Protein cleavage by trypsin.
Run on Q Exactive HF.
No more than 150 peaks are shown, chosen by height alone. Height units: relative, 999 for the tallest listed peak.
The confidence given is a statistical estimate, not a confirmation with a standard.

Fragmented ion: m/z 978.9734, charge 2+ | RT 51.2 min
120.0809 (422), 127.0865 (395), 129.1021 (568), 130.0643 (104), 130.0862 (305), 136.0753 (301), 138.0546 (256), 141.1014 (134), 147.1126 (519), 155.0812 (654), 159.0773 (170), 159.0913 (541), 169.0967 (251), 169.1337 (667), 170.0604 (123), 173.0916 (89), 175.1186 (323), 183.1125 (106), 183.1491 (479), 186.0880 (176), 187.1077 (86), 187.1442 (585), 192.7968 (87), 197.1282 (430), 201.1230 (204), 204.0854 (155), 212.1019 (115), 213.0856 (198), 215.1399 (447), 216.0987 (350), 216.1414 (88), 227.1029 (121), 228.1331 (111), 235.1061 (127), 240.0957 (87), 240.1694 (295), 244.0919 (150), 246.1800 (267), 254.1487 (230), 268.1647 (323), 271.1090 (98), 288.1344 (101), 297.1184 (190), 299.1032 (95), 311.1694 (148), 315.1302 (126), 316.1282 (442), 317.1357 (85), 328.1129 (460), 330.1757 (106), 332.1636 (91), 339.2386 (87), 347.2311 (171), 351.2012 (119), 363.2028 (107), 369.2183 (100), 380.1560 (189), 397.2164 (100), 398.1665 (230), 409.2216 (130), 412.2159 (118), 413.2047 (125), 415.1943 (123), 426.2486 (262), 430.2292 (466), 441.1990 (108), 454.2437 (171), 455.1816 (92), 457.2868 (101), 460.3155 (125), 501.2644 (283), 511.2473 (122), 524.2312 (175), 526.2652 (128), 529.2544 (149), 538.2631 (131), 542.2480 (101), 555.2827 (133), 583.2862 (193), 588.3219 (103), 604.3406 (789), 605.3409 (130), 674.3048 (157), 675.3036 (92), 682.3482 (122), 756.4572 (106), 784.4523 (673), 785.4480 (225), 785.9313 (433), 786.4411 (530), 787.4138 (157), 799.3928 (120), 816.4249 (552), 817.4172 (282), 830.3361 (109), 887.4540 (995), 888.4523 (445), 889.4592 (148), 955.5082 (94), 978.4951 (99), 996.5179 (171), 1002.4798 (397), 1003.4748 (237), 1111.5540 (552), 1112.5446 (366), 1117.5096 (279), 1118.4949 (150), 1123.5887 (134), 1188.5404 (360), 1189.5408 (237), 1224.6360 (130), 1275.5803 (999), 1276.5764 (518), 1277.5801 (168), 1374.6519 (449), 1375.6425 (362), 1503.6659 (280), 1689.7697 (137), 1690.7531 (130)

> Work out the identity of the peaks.
127.09 a2, 155.08 b2, 159.09 immonium W, 175.12 y1, 240.17 a3, 268.16 b3, 330.18 y3-NH3, 415.19 int(WEV), 426.25 a4, 454.24 b4, 526.27 int(PIWE), 583.29 b5, 604.34 y6, 605.34 y6 M+1, 682.35 b6, 799.39 y8-NH3, 816.42 y8, 887.45 y9, 888.45 y9 M+1, 889.46 y9 M+2, 1002.48 y10, 1003.47 y10 M+1, 1117.51 y11, 1188.54 y12, 1189.54 y12 M+1, 1275.58 y13, 1276.58 y13 M+1, 1277.58 y13 M+2, 1374.65 y14, 1689.77 y16

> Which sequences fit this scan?
GPIWEVSADDAPDSAVTAR
Confidence in the match: 99%

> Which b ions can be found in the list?
b2, b3, b4, b5 and b6.

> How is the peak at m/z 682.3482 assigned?
It is b6 at m/z 682.3482: the first 6 residues (GPIWEV), charge 1+.